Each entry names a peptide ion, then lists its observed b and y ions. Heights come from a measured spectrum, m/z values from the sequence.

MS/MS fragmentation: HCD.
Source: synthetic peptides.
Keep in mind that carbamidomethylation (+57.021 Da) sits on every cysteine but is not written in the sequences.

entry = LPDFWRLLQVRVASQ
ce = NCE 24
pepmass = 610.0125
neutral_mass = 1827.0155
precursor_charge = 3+
Peak m/z  int  annotation
857.973  1000  y14++
809.447  863  y13++
751.933  227  y12++
678.399  182  y11++
211.144  136  b2+
797.964  114  b13++
841.480  114  b14++
521.298  91  b8++
787.442  91  y7+
147.076  68  y1+
234.108  68  y2+
585.359  68  y10++
326.171  45  b3+
464.756  45  b7++
560.315  45  y5+
659.383  45  y6+
473.239  23  b4+
507.309  23  y9++

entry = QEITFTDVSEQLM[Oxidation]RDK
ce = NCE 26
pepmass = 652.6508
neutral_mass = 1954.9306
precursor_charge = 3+
Peak m/z  int  annotation
793.380  1000  y13++
742.856  660  y12++
669.322  520  y11++
849.922  480  y14++
258.108  120  b2+
618.798  120  y10++
561.285  100  y9++
914.443  80  y15++
619.309  70  b5+
371.193  50  b3+
147.113  30  y1+
511.750  20  y8++
565.276  20  y4+
1022.494  20  y8+

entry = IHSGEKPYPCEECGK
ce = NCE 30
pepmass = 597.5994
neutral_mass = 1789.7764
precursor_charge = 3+
Peak m/z  int  annotation
770.824  1000  y13++
879.333  570  y7+
251.150  550  b2+
1139.450  320  y9+
440.170  290  y7++
456.732  110  b8++
782.281  80  y6+
147.113  70  y1+
727.308  70  y12++
912.457  70  b8+
364.165  40  y3+
524.246  40  b5+
570.228  40  y9++
634.276  40  y10++
839.353  40  y14++
338.182  30  b3+
622.250  30  y5+
1042.397  30  y8+
204.134  20  y2+

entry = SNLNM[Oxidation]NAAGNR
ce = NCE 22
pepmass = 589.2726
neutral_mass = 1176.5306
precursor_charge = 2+
Peak m/z  int  annotation
863.379  1000  y8+
488.735  980  y9++
202.082  760  b2+
346.183  530  y3+
417.220  500  y4+
602.300  390  y6+
315.166  380  b3+
749.336  340  y7+
976.463  260  y9+
761.325  240  b7+
175.119  180  y1+
576.245  160  b5+
488.258  150  y5+
432.193  140  y8++
545.757  100  y10++
289.162  90  y2+

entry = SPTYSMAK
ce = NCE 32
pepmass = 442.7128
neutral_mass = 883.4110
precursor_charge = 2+
Peak m/z  int  annotation
700.333  1000  y6+
399.197  780  y7++
599.286  630  y5+
436.222  490  y4+
185.092  370  b2+
218.150  280  y2+
147.113  230  y1+
349.190  160  y3+
797.386  90  y7+
286.140  50  b3+
449.203  50  b4+